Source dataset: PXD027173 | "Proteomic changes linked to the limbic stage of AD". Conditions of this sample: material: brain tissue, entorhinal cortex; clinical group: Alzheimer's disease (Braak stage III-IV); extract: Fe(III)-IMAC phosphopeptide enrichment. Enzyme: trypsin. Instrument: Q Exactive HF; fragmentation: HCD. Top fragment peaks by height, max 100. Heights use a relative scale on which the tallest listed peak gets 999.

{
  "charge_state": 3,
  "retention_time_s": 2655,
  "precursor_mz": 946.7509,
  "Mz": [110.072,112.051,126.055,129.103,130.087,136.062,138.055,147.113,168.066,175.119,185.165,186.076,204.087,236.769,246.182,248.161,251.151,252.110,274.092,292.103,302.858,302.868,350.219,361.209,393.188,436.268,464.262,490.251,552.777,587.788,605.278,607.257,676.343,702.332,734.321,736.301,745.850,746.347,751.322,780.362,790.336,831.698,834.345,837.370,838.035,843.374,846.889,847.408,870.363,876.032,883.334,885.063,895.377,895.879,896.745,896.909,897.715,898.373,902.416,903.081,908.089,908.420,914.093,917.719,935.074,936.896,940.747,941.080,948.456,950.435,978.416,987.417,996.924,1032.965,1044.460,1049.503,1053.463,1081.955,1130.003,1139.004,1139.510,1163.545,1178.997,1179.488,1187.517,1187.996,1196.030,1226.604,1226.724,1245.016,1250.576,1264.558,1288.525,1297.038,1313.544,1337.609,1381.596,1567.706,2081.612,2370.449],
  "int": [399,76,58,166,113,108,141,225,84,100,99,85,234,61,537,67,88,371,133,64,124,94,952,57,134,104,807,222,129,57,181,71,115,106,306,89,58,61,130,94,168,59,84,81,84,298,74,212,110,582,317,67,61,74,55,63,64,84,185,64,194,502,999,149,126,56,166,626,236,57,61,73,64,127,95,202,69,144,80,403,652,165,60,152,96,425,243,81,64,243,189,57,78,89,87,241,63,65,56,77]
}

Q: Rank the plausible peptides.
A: VIHNPDGNKES(ph)TESSNTTIEDEDVK (90%); or VIHNPDGNKEST(ph)ESSNTTIEDEDVK (10%)

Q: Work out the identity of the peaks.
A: 110.072 is immonium H | 129.103 is y(1)-H2O+ | 130.087 is y(1)-NH3+ | 147.113 is y(1)+ | 185.165 is a(2)+ | 246.182 is y(2)+ | 251.151 is int IH | 252.110 is int HN | 350.219 is b(3)+ | 361.209 is y(3)+ | 436.268 is a(4)+ | 464.262 is b(4)+ | 490.251 is y(4)+ | 552.777 is b(10)++ | 605.278 is y(5)+ | 676.343 is b(6)+ | 702.332 is b(13)-H3PO4++ | 734.321 is y(6)+ | 745.850 is b(14)-H3PO4++ | 746.347 is b(14)-H3PO4++ isotope | 751.322 is b(13)++ | 847.408 is b(8)+ | 876.032 is y(23)+++ | 895.377 is b(16)++ | 895.879 is b(16)++ isotope | 896.909 is b(17)-H3PO4++ | 914.093 is parent-H3PO4+++ | 936.896 is b(17)-H2O++ | 940.747 is parent-H2O+++ | 941.080 is parent-NH3+++ | 948.456 is y(8)+ | 987.417 is b(18)-H2O++ | 1032.965 is y(19)-H3PO4++ | 1044.460 is b(19)-NH3++ | 1049.503 is y(9)+ | 1081.955 is y(19)++ | 1139.004 is y(21)-H3PO4++ | 1139.510 is y(21)-H3PO4++ isotope | 1163.545 is y(10)+ | 1178.997 is y(21)-H2O++ | 1179.488 is y(21)-NH3++ | 1187.996 is y(21)++ | 1196.030 is y(22)-H3PO4++ | 1245.016 is y(22)++ | 1250.576 is y(11)+ | 1264.558 is y(23)-H3PO4++ | 1288.525 is b(23)-NH3++ | 1297.038 is b(23)++ | 1313.544 is y(23)++ | 1337.609 is y(12)+ | 1567.706 is y(14)+